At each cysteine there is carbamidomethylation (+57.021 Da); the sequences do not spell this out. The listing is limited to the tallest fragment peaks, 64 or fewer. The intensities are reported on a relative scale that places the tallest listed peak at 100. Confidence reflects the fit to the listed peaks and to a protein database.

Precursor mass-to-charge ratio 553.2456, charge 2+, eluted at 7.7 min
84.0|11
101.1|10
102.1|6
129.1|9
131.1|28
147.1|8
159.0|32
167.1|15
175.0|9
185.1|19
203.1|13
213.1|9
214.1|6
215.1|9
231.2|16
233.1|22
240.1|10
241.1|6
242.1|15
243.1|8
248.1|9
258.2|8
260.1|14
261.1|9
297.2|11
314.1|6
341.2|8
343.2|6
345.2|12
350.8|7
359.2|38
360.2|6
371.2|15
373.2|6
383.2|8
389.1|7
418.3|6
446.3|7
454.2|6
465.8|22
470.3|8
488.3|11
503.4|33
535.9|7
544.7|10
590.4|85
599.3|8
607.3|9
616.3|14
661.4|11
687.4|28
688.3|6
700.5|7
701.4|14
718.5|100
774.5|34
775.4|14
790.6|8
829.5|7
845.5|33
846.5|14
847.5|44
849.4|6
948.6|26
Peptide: EMASAQEPDK
Probability correct: 99%
Mods: none; Formula: C44H72N12O19S; Share of listed intensity explained: 27%; Backbone bonds with an ion: 7 of 9; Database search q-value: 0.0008; Protein: [F-actin]-monooxygenase MICAL2 (MICAL2, O94851); Location: 598-607; Order not fixed by the main ion series: E1-M2, P8-D9
Peaks accounted for:
129.1  y(1)-H2O
147.1  y(1)
233.1  a(2)
261.1  b(2)
314.1  b(3)-H2O
341.2  y(3)-H2O
359.2  y(3)
360.2  y(3) iso1
470.3  y(4)-H2O
488.3  y(4)
599.3  y(5)-NH3
616.3  y(5)
687.4  y(6)
688.3  y(6) iso1
774.5  y(7)
775.4  y(7) iso1
845.5  y(8)
846.5  y(8) iso1

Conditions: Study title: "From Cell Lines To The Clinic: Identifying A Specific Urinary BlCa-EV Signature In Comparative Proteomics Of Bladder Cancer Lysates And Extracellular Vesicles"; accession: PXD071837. The sample analysed here came from Homo sapiens. Protein digestion was performed with trypsin. MS/MS on Orbitrap Eclipse, fragmentation by HCD. Expect fragment mass errors of up to 0.5 m/z.